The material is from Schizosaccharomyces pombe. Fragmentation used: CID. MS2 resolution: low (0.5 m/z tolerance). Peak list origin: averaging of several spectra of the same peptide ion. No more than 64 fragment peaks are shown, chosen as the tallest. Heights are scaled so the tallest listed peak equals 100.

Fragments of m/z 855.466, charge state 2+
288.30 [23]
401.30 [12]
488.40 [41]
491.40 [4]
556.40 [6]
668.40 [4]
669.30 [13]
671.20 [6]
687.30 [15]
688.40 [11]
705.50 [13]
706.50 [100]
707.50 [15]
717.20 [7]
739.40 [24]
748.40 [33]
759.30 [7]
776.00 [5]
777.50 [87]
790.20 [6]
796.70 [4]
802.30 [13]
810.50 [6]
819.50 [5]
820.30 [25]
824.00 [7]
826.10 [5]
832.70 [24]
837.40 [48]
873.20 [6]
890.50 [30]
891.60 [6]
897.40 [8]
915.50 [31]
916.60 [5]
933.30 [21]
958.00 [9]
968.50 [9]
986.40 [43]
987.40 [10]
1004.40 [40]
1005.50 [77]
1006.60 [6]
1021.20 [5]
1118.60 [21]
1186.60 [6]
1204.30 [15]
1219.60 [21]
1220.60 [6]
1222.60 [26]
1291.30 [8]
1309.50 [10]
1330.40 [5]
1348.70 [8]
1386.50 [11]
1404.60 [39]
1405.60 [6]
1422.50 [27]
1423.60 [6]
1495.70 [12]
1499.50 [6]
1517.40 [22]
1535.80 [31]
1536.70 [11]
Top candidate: E[Glu->pyro-Glu]ISPIAINLTLDC[Carbamidomethyl]IR - 90%
Modified residues: cyclisation to pyroglutamate on E1 and carbamidomethylation on C13 | Molecular formula: C75H128N20O23S | Intensity explained: 44% | Bonds covered: 5 of 14 | Protein match: Uncharacterized NOC2 family protein C1B3.09c (SPAC1B3.09c, O13874) | Residues: 335-349 | Protein's organism: Schizosaccharomyces pombe | Order not shown by the fragments: E1-I7, T10-C13
Labelled peaks: 288.30 (y2) | 706.50 (b7) | 707.50 (b7 iso1) | 759.30 (y6-H2O) | 777.50 (y6) | 802.30 (b8-H2O) | 820.30 (b8) | 890.50 (y7) | 891.60 (y7 iso1) | 915.50 (b9-H2O) | 933.30 (b9) | 1004.40 (y8) | 1404.60 (b13-H2O) | 1422.50 (b13) | 1423.60 (b13 iso1) | 1535.80 (b14) | 1536.70 (b14 iso1)